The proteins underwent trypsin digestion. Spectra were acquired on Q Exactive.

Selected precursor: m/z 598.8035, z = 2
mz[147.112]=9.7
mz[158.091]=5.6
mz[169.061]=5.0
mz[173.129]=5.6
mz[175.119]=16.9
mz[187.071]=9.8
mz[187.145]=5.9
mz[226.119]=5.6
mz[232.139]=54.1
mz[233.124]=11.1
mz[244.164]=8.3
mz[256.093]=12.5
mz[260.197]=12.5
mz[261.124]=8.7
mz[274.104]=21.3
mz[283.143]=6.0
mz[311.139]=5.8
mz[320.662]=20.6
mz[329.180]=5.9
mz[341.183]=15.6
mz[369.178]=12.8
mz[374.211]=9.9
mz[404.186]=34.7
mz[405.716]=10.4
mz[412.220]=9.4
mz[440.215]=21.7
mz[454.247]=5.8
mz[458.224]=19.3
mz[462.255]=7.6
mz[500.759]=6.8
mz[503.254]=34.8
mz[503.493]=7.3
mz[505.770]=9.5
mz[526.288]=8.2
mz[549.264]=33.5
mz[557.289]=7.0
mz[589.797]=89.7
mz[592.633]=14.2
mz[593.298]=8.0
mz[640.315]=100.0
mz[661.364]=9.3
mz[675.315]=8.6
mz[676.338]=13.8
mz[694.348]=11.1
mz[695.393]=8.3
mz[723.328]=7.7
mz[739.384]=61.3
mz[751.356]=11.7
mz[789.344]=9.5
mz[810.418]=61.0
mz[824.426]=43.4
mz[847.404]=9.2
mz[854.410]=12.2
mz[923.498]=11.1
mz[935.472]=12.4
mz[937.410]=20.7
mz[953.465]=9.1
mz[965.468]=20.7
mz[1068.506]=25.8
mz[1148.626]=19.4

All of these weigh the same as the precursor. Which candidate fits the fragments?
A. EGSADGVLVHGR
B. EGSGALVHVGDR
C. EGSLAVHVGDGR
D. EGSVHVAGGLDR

Choose C, EGSLAVHVGDGR. Compare the matched b and y ions: 8 for A, 6 for B, 18 for C and 8 for D.

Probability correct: 99%
Peaks accounted for:
* 158.091 = y1-NH3
* 169.061 = b2-H2O
* 175.119 = y1
* 187.071 = b2
* 232.139 = y2
* 256.093 = b3-H2O
* 274.104 = b3
* 320.662 = y6^2
* 329.180 = int(GSLA)
* 369.178 = b4-H2O
* 404.186 = y4
* 405.716 = y8^2
* 440.215 = b5-H2O
* 458.224 = b5
* 462.255 = y9^2
* 503.254 = y5
* 505.770 = y10^2
* 557.289 = b6
* 589.797 = precursor-H2O^2
* 640.315 = y6
* 676.338 = b7-H2O
* 694.348 = b7
* 739.384 = y7
* 810.418 = y8
* 923.498 = y9
* 965.468 = b10